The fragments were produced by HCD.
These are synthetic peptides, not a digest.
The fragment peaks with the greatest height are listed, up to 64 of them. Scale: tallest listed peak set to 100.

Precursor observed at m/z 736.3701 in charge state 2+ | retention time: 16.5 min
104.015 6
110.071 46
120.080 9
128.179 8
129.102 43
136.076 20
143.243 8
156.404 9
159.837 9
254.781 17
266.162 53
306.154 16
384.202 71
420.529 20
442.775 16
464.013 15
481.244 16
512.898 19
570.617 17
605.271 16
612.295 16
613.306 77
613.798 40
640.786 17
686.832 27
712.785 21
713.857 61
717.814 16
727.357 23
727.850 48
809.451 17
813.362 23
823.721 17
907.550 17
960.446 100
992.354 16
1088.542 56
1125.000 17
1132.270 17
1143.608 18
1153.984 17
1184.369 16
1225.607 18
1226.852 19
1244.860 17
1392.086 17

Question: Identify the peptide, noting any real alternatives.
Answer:
1. VFHKFSNSNTYK: 0.99

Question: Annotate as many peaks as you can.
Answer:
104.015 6 none
110.071 46 imm(H)
120.080 9 imm(F)
128.179 8 none
129.102 43 y1-H2O
136.076 20 imm(Y)
143.243 8 none
156.404 9 none
159.837 9 none
254.781 17 none
266.162 53 int. HK
306.154 16 none
384.202 71 b3
420.529 20 none
442.775 16 none
464.013 15 none
481.244 16 none
512.898 19 none
570.617 17 none
605.271 16 none
612.295 16 y5
613.306 77 y10^2
613.798 40 none
640.786 17 none
686.832 27 y11^2
712.785 21 none
713.857 61 none
717.814 16 none
727.357 23 parent-H2O^2
727.850 48 parent-NH3^2
809.451 17 none
813.362 23 y7
823.721 17 none
907.550 17 none
960.446 100 y8
992.354 16 none
1088.542 56 y9
1125.000 17 none
1132.270 17 none
1143.608 18 none
1153.984 17 none
1184.369 16 none
1225.607 18 y10
1226.852 19 none
1244.860 17 none
1392.086 17 none

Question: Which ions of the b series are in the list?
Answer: b3.

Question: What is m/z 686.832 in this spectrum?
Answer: The ion y11^2 gives the peak at m/z 686.832; it corresponds to the last 11 residues (FHKFSNSNTYK), charge 2+.

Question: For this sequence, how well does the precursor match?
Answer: The theoretical value, m/z 736.3701, yields a relative error of +0.1 ppm.